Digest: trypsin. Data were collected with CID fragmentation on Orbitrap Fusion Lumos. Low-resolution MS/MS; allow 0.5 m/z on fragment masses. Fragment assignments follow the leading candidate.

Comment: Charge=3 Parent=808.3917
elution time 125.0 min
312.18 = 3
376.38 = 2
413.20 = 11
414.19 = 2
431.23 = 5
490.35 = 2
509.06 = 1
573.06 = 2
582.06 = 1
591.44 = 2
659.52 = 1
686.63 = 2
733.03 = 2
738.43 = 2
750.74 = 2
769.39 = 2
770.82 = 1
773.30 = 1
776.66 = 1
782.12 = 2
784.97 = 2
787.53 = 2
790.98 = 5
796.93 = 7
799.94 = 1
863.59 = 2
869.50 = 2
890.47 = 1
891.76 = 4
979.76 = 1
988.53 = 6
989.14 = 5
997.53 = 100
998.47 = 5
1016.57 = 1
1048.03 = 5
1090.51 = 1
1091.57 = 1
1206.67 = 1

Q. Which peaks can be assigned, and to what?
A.
mz,ion
490.35,y2
573.06,y7++
686.63,y10++
891.76,y15++
431.23,b4
312.18,b3-H2O
413.20,b4-H2O
414.19,b4-H2O iso1

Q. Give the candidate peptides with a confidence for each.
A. [Acetyl]-ADTTPNGPQGAGAVQFMM[Oxidation]TNK[TMT6plex], 0.85; or [Acetyl]-ADTTPNGPQGAGAVQFM[Oxidation]MTNK[TMT6plex], 0.10
The peaks do not settle the modification site.

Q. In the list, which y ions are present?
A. y2, y7, y10 and y15.

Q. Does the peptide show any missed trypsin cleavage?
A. No.

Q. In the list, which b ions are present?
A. b4.